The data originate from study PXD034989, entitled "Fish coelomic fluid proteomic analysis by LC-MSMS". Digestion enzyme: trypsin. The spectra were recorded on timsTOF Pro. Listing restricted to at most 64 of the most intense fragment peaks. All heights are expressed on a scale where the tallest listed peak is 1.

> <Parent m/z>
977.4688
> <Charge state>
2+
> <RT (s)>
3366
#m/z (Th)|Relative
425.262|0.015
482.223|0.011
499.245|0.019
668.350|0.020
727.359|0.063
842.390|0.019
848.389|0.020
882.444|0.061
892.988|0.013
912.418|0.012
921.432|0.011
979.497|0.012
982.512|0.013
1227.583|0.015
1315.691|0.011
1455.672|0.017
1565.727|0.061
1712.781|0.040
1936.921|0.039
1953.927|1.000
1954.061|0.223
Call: LQQELDDMVVDQDHLR, 0.90
Mods: none | Theoretical neutral mass: 1952.9262 Da | Precursor mass error: -1.6 ppm | Observed mass: 1952.923 Da | Stretches of unproven order: L1-Q2, Q3-E4, L5-D6, M8-V9, V10-D11, Q12-D13, H14-R16
Peaks accounted for:
y3	425.262
y5	668.350
y7	882.444
y10	1227.583
y12	1455.672
y14	1712.781
b4	499.245
b6	727.359
b7	842.390
y14-17^2	848.389
y15-17^2	912.418
b4-17	482.223
precursor	1953.927